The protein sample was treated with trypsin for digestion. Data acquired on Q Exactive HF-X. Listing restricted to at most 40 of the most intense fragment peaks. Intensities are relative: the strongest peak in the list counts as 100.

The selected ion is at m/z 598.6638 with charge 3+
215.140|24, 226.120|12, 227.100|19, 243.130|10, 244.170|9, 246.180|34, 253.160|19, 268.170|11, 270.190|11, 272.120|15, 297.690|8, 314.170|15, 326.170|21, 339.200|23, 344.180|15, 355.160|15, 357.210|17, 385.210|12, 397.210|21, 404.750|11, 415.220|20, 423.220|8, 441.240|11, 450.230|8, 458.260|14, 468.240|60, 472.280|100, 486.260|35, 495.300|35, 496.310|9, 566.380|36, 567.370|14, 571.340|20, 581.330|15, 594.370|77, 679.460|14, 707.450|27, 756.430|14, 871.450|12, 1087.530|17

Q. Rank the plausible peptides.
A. LRPQVITDDGQVPEVK
Conf.: very high, 99%

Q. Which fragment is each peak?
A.
y2 246.180
y4 472.280
y5 571.340
y7 756.430
y8 871.450
y10 1087.530
b2 270.190
b4 495.300
b5 594.370
b5^2 297.690
b6 707.450
b7^2 404.750
y3-H2O 357.210
a6 679.460
int. IT 215.140
int. PE 227.100
int. VPE 326.170

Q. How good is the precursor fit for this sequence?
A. Error in ppm: +0.7 (calculated m/z 598.6634).

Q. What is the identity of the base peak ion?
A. The identity of the m/z 472.280 peak is y4: the last 4 residues (PEVK), charge 1+.